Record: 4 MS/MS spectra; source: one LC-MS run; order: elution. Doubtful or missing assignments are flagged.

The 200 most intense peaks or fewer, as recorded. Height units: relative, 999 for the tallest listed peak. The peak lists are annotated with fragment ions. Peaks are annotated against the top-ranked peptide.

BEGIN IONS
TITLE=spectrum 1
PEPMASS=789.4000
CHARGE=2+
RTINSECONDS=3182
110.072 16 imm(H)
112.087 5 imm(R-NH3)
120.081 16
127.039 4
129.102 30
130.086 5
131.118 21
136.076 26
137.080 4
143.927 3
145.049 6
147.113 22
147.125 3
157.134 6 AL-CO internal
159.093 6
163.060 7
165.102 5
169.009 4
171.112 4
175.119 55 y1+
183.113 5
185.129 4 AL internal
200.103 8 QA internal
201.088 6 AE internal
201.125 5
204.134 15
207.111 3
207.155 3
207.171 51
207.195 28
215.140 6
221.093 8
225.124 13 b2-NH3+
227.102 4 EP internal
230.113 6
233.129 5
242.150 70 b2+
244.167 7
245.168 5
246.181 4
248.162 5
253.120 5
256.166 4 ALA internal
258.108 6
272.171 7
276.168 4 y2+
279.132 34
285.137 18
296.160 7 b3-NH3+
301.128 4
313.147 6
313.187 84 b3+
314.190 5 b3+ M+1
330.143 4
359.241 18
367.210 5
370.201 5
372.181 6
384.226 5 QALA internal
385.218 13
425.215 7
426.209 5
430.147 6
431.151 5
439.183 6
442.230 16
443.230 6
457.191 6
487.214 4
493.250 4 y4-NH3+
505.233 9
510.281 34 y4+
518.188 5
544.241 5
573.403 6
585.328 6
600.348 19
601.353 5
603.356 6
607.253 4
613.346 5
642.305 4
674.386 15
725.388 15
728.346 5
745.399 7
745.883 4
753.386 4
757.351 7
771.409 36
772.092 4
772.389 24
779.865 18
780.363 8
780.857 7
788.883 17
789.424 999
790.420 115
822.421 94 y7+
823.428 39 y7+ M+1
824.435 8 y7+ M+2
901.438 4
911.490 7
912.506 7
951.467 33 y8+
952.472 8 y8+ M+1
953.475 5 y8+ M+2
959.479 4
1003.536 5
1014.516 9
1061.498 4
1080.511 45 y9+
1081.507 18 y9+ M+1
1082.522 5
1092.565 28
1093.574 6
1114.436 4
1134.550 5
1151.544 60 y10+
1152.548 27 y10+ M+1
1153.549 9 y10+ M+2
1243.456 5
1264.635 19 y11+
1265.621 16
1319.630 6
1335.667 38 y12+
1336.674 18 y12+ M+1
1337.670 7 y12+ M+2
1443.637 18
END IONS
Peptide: LQALAEEPSQPHTR via the M+1 peak
Conf.: 90%
Next best: none

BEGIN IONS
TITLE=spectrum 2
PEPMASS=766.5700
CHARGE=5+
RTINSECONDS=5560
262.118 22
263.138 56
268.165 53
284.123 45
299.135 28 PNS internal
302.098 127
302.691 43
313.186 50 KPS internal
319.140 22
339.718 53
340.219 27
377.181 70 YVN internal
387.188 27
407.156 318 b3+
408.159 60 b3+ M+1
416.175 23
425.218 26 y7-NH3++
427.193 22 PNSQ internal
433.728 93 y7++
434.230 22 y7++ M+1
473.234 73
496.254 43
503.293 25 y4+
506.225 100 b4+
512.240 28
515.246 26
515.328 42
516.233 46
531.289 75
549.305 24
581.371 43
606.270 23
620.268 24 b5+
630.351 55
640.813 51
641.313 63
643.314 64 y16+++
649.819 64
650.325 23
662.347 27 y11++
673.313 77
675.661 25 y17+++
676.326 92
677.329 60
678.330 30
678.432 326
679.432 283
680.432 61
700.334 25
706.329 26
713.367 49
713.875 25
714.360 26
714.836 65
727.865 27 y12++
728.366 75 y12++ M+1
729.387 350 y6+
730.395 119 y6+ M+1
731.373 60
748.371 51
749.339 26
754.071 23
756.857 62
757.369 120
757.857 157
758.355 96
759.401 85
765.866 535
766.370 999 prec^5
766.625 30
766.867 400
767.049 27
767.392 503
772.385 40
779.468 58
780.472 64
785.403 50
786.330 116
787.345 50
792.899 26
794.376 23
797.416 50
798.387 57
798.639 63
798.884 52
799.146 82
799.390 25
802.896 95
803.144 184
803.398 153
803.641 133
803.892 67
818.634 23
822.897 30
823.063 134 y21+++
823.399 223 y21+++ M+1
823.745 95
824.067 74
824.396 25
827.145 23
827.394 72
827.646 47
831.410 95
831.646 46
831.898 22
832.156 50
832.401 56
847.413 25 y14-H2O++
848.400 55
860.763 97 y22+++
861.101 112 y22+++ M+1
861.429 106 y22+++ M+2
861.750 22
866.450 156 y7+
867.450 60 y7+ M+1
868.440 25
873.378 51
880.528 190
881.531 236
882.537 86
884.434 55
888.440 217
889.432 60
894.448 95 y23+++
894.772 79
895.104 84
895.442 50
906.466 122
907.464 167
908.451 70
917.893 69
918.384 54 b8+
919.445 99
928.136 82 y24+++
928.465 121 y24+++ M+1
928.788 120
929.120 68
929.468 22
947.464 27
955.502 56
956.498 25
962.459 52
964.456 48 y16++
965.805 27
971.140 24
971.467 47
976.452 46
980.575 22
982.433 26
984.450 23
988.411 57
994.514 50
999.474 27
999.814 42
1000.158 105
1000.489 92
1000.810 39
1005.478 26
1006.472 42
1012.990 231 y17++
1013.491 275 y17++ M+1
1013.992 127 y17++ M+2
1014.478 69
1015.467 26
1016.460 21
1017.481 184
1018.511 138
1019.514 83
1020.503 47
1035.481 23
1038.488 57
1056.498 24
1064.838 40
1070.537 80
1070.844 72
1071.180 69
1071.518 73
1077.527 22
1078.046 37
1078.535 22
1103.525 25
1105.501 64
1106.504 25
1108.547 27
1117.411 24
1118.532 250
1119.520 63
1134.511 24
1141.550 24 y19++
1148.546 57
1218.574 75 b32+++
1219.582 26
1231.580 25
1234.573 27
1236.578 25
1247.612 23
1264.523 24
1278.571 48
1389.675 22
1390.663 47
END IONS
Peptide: DQYVNPNSQTTLGQEKPSEQEMSEIKHPETINR via the M+1 peak
Conf.: 75%
Next best: none

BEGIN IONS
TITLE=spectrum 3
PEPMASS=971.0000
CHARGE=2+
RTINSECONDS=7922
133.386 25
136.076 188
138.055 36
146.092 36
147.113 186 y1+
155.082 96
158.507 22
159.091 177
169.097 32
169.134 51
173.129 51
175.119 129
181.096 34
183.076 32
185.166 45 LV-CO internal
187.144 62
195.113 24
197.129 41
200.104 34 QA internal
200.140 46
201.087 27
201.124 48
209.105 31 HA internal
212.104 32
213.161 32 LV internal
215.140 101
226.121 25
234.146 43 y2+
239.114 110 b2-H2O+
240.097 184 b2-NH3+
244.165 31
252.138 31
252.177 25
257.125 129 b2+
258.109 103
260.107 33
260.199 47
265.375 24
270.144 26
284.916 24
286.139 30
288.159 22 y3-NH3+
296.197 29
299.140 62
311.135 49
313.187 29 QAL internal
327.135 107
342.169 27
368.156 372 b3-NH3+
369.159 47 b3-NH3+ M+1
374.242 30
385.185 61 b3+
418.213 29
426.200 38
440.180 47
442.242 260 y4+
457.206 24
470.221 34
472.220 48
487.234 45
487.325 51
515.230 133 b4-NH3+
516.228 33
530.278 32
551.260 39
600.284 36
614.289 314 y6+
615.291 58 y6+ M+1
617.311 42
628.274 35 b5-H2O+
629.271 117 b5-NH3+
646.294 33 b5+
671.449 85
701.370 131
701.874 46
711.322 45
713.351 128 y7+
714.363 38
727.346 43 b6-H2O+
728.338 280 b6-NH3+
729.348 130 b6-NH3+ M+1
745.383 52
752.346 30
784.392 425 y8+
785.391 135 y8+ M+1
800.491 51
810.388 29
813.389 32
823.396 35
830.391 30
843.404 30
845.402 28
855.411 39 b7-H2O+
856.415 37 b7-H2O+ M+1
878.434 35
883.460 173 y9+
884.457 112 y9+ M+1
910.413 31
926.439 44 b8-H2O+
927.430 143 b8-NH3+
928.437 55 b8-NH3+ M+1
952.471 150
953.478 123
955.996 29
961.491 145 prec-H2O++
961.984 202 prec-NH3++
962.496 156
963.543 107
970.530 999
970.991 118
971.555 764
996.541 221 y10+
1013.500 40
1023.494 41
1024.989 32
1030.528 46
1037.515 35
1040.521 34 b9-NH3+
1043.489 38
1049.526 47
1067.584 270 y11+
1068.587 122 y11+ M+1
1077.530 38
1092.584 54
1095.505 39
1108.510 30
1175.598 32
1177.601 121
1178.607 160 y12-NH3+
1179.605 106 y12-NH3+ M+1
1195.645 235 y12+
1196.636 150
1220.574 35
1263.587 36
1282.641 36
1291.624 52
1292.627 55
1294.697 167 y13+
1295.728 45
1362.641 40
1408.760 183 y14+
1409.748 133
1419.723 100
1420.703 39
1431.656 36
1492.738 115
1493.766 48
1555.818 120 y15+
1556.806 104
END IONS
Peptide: QQQFNVQALVAVGDHASK via the M+1 peak
Conf.: 90%
Next best: none

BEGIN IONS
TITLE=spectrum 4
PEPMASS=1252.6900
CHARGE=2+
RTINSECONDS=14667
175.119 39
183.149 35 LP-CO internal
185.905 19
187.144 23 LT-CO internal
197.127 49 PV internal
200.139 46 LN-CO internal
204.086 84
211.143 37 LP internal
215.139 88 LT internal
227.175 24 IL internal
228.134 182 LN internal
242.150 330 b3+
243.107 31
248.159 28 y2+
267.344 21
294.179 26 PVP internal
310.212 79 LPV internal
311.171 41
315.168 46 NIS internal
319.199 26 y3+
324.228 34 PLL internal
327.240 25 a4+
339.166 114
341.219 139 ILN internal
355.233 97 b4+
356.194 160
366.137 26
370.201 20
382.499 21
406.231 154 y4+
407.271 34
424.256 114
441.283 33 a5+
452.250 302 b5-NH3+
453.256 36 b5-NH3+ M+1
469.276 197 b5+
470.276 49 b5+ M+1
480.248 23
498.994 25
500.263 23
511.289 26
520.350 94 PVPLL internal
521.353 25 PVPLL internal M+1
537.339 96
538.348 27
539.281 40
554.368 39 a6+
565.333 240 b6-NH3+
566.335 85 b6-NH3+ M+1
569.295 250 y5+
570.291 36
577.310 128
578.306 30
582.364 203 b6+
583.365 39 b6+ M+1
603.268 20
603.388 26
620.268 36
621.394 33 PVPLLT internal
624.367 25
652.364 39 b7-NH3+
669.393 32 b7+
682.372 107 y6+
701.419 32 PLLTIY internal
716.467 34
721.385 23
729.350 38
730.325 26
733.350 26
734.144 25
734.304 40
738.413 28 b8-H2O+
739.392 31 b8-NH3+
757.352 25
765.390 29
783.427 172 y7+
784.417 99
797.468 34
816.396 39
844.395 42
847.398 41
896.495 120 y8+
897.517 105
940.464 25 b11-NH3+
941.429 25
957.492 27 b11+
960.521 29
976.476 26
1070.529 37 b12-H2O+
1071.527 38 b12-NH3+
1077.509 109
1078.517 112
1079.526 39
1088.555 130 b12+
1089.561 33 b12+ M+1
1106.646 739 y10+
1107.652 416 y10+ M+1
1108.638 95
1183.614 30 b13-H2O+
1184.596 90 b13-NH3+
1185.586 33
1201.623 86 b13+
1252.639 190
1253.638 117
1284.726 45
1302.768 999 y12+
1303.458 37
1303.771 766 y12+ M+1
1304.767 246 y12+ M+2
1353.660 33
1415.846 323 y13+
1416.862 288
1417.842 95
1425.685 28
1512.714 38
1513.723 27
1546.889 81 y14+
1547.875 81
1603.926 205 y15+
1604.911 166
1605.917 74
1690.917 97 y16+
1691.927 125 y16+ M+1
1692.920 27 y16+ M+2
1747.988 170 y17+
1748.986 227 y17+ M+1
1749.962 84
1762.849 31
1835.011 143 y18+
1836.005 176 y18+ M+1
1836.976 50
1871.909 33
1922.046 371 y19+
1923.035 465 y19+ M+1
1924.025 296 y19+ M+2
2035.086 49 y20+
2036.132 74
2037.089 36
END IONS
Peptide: GAILNISSGSGMLPVPLLTIYSATK via the M+1 peak
Conf.: 90%
Next best: none

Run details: The biological source of the sample is Homo sapiens. Experimental condition: strain: OVISE; material: cultured cells; genotype: ARID1A mutant with tet-inducible wild-type ARID1A; treatment: vehicle (DMSO); time: 96 h; medium: RPMI 1640 with 10% fetal calf serum. Digestion protease: trypsin. Fragmentation mode: HCD.